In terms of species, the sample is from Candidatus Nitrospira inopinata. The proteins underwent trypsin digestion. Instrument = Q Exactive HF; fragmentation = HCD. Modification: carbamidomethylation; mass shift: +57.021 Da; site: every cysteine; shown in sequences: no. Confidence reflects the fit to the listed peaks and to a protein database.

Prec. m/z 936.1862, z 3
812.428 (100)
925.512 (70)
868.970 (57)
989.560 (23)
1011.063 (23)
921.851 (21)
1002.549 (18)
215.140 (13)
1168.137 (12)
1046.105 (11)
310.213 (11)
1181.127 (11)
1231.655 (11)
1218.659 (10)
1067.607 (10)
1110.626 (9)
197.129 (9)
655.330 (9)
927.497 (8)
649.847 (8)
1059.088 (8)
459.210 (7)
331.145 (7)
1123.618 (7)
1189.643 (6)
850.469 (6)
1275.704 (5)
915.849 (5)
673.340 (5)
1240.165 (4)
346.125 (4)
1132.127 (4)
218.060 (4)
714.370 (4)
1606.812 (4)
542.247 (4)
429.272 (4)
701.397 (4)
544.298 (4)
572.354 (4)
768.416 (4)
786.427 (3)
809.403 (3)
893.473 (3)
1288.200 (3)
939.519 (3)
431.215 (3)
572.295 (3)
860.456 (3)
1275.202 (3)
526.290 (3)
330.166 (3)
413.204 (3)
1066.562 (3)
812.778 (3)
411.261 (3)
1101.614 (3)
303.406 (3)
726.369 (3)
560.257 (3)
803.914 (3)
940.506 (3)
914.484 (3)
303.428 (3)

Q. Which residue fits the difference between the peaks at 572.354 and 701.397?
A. The separation is 129.043, consistent with glutamate (E) at residue mass 129.043.

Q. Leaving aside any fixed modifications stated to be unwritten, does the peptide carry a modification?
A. Yes. Modification list: carbamylation on K8.

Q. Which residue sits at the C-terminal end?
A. Arginine (R).

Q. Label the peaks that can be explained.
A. {"y6": 572.35, "y7 +E": 701.40, "y9 +PE": 927.50, "y12++ +SQR": 649.85, "y13++ +E": 714.37, "y15++ +PV": 812.43, "y16++ +L": 868.97, "y17++ +L": 925.51, "y18++ +K[Carbamyl]": 1011.06, "y19++ +L": 1067.61, "y20++ +E": 1132.13, "y21++ +D": 1189.64, "y22++ +T": 1240.17, "b2 +LT": 215.14, "b4 +LT": 429.27, "b5 +D": 544.30, "b6 +E": 673.34, "b7 +L": 786.43, "y10-NH3": 1066.56, "y15-NH3": 1606.81, "y15-NH3++": 803.91, "y16-NH3++": 860.46, "y18-NH3++": 1002.55, "y19-NH3++": 1059.09, "y20-NH3++": 1123.62, "y21-NH3++": 1181.13, "y22-NH3++": 1231.66, "y23-NH3++": 1288.20, "b2-H2O": 197.13, "b3-H2O": 310.21, "b4-H2O": 411.26, "b5-H2O": 526.29, "b6-H2O": 655.33, "b7-H2O": 768.42, "b8-H2O": 939.52, "b8-NH3": 940.51, "internal LTD": 330.17, "internal TDE": 346.13, "internal PVES": 413.20, "internal TLTD": 431.22, "internal LTDE": 459.21}

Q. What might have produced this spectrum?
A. LTLTDELK[Carbamyl]LLPVESQRPEEALAAAR
Confidence in the match: probable

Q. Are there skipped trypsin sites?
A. None present.

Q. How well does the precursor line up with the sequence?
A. The calculated m/z equals 936.1818; accordingly, the error equals +4.7 ppm.